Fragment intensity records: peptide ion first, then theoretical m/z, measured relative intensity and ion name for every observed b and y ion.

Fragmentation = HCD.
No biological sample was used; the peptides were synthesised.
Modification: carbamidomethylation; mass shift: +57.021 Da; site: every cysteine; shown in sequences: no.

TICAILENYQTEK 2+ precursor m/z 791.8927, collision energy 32
<pre>
147.113 / 8 (y1)
215.139 / 42 (b2)
276.155 / 6 (y2)
375.170 / 40 (b3)
377.203 / 29 (y3)
446.207 / 38 (b4)
505.262 / 20 (y4)
512.751 / 1 (y8^2+)
559.291 / 8 (b5)
668.325 / 21 (y5)
672.375 / 1 (b6)
684.827 / 1 (y11^2+)
782.368 / 38 (y6)
911.411 / 58 (y7)
915.460 / 1 (b8)
1024.495 / 100 (y8)
1078.524 / 1 (b9)
1137.579 / 44 (y9)
1208.616 / 32 (y10)
1368.646 / 33 (y11)
</pre>

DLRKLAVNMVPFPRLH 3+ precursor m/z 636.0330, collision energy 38
<pre>
156.077 / 100 (y1)
229.118 / 5 (b2)
269.161 / 7 (y2)
383.722 / 6 (y6^2+)
398.756 / 3 (b7^2+)
425.262 / 2 (y3)
455.777 / 2 (b8^2+)
513.314 / 2 (b4)
521.297 / 4 (b9^2+)
522.315 / 21 (y4)
626.398 / 3 (b5)
669.383 / 5 (y5)
697.436 / 5 (b6)
766.436 / 92 (y6)
796.504 / 5 (b7)
865.504 / 5 (y7)
910.547 / 4 (b8)
996.545 / 2 (y8)
1041.587 / 2 (b9)
1140.656 / 2 (b10)
</pre>

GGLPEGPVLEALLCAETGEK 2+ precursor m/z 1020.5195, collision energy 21
<pre>
147.113 / 1 (y1)
333.177 / 1 (y3)
434.225 / 1 (y4)
454.230 / 1 (b5)
511.251 / 1 (b6)
634.304 / 1 (y6)
707.372 / 1 (b8)
794.335 / 1 (y7)
820.456 / 1 (b9)
906.956 / 21 (y17^2+)
949.499 / 1 (b10)
963.498 / 1 (y18^2+)
1020.503 / 100 (y9)
1020.536 / 100 (b11)
1091.540 / 1 (y10)
1133.620 / 1 (b12)
1220.583 / 1 (y11)
1246.704 / 1 (b13)
1333.667 / 1 (y12)
1529.788 / 2 (y14)
1586.809 / 2 (y15)
</pre>

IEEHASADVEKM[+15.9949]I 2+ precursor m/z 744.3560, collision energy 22
<pre>
279.137 / 76 (y2)
407.232 / 39 (y3)
509.235 / 20 (b4)
536.275 / 26 (y4)
558.771 / 45 (y10^2+)
580.273 / 50 (b5)
605.291 / 19 (b11^2+)
623.293 / 78 (y11^2+)
635.343 / 31 (y5)
678.809 / 91 (b12^2+)
687.814 / 61 (y12^2+)
738.342 / 15 (b7)
750.370 / 16 (y6)
821.407 / 15 (y7)
853.369 / 32 (b8)
908.439 / 35 (y8)
952.437 / 26 (b9)
979.477 / 30 (y9)
1081.480 / 49 (b10)
1116.535 / 22 (y10)
1209.575 / 100 (b11)
</pre>

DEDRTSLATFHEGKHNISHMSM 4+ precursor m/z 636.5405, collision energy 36
<pre>
150.058 / 99 (y1)
237.090 / 97 (y2)
245.077 / 16 (b2)
309.130 / 4 (b5^2+)
352.646 / 6 (b6^2+)
360.104 / 7 (b3)
368.131 / 8 (y3)
409.188 / 4 (b7^2+)
444.707 / 6 (b8^2+)
478.707 / 9 (y8^2+)
495.230 / 14 (b9^2+)
505.190 / 7 (y4)
516.205 / 7 (b4)
518.903 / 5 (y13^3+)
571.266 / 45 (y10^2+)
592.222 / 13 (y5)
613.619 / 17 (b16^3+)
637.294 / 100 (b11^2+)
651.313 / 8 (b17^3+)
680.324 / 20 (b18^3+)
701.815 / 30 (b12^2+)
704.285 / 68 (b6)
705.306 / 32 (y6)
726.010 / 72 (b19^3+)
730.326 / 12 (b13^2+)
769.691 / 8 (b20^3+)
777.851 / 9 (y13^2+)
794.374 / 8 (b14^2+)
817.369 / 55 (b7)
819.349 / 18 (y7)
888.406 / 39 (b8)
919.924 / 8 (b16^2+)
976.466 / 8 (b17^2+)
989.453 / 27 (b9)
1136.522 / 27 (b10)
</pre>

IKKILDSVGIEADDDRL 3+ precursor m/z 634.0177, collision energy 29
<pre>
132.102 / 4 (y1)
242.186 / 6 (b2)
288.203 / 11 (y2)
317.146 / 3 (y5^2+)
352.664 / 2 (y6^2+)
356.242 / 2 (b6^2+)
370.281 / 4 (b3)
399.758 / 2 (b7^2+)
403.230 / 23 (y3)
417.185 / 3 (y7^2+)
449.292 / 6 (b8^2+)
473.727 / 3 (y8^2+)
477.803 / 14 (b9^2+)
483.365 / 5 (b4)
518.257 / 22 (y4)
534.345 / 13 (b10^2+)
551.772 / 1 (y10^2+)
596.449 / 8 (b5)
598.866 / 13 (b11^2+)
633.284 / 45 (y5)
691.898 / 2 (b13^2+)
704.321 / 84 (y6)
711.476 / 7 (b6)
798.508 / 9 (b7)
829.933 / 5 (y15^2+)
833.364 / 100 (y7)
893.981 / 2 (y16^2+)
897.577 / 12 (b8)
946.448 / 10 (y8)
954.598 / 38 (b9)
1003.469 / 44 (y9)
1067.682 / 9 (b10)
1102.537 / 2 (y10)
1196.725 / 1 (b11)
</pre>

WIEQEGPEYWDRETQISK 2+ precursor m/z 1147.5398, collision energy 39
<pre>
147.113 / 34 (y1)
234.145 / 99 (y2)
300.171 / 100 (b2)
347.229 / 26 (y3)
429.213 / 44 (b3)
475.287 / 15 (y4)
576.335 / 16 (y5)
861.479 / 84 (y7)
976.506 / 21 (y8)
1162.585 / 30 (y9)
1325.648 / 38 (y10)
1551.744 / 30 (y12)
1608.765 / 66 (y13)
1737.808 / 15 (y14)
</pre>

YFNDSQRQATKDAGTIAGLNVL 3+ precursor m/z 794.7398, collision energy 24
<pre>
132.102 / 6 (y1)
231.170 / 16 (y2)
311.139 / 6 (b2)
345.213 / 3 (y3)
540.209 / 3 (b4)
586.356 / 2 (y6)
727.837 / 3 (b12^2+)
763.355 / 6 (b13^2+)
842.390 / 12 (b15^2+)
898.932 / 24 (b16^2+)
934.450 / 23 (b17^2+)
962.961 / 77 (b18^2+)
1019.503 / 32 (b19^2+)
1036.540 / 3 (y20^2+)
1039.459 / 3 (b8)
1076.525 / 100 (b20^2+)
1110.496 / 8 (b9)
1126.059 / 11 (b21^2+)
1211.544 / 7 (b10)
</pre>

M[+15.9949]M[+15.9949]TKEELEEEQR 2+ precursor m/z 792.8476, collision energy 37
<pre>
175.119 / 21 (y1)
295.078 / 22 (b2)
303.178 / 49 (y2)
396.126 / 4 (b3)
432.220 / 20 (y3)
524.221 / 1 (b4)
561.263 / 31 (y4)
595.288 / 16 (y9^2+)
645.812 / 10 (y10^2+)
653.263 / 2 (b5)
690.305 / 38 (y5)
719.330 / 6 (y11^2+)
782.306 / 1 (b6)
803.389 / 52 (y6)
932.432 / 66 (y7)
1061.475 / 100 (y8)
1189.570 / 34 (y9)
1290.617 / 37 (y10)
</pre>